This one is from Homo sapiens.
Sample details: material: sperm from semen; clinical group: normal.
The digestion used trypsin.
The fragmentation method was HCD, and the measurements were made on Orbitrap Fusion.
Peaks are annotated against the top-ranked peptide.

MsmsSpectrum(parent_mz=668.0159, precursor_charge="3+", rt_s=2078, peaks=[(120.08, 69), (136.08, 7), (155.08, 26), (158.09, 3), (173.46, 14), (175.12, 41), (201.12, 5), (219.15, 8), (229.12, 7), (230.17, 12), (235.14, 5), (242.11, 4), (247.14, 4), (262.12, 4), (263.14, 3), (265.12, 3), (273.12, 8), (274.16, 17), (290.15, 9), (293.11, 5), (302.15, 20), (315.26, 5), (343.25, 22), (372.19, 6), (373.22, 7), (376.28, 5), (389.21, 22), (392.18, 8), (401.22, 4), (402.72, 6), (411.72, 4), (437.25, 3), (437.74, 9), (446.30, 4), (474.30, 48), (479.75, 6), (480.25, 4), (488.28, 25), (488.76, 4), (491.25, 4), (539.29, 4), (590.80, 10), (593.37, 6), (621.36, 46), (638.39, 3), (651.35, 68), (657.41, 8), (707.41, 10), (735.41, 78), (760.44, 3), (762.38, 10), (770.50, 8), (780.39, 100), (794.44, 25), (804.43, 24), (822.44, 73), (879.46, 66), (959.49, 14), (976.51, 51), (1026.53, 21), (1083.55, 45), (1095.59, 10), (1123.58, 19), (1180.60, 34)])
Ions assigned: 780.39 is y6 | 735.41 is b4 | 822.44 is b5 | 120.08 is immonium F | 651.35 is y5 | 879.46 is y7 | 976.51 is b7 | 474.30 is b2 | 621.36 is b3 | 1083.55 is y9 | 175.12 is y1 | 1180.60 is y10 | 155.08 is internal-PG | 794.44 is a5 | 488.28 is y4 | 804.43 is b5-H2O | 343.25 is b1 | 389.21 is y3 | 1026.53 is y8 | 302.15 is internal-PGF | 1123.58 is b8 | 959.49 is b7-NH3 | 230.17 is tag ion | 762.38 is y6-H2O | 1095.59 is a8 | 707.41 is a4 | 590.80 is y10²⁺ | 290.15 is y2 | 219.15 is internal-FV-CO | 273.12 is y2-NH3 | 392.18 is internal-VEY | 229.12 is internal-VE | 136.08 is immonium Y | 593.37 is a3 | 372.19 is y3-NH3 | 235.14 is internal-YV-CO | 315.26 is a1 | 201.12 is internal-VE-CO | 293.11 is internal-EY | 401.22 is internal-PGFV | 242.11 is internal-SPG | 247.14 is internal-FV | 446.30 is a2 | 262.12 is internal-FN | 491.25 is internal-VEYV | 263.14 is internal-YV | 158.09 is y1-NH3 | 265.12 is internal-EY-CO
Leading candidate: (tmt)-LMFNSPGFVEYVVDR
Match confidence: 99%
Other possibilities: n/a
Molecular formula: C90[13C]4H141N20[15N]O25S
Calculated mass: 2001.0233 Da
Matched intensity: 91%
Bonds covered: 14 of 14
From protein: 26S proteasome non-ATPase regulatory subunit 5 (PSMD5, Q16401)
Location: 430-444
Observed mass: 2001.026 Da
Order not shown by the fragments: none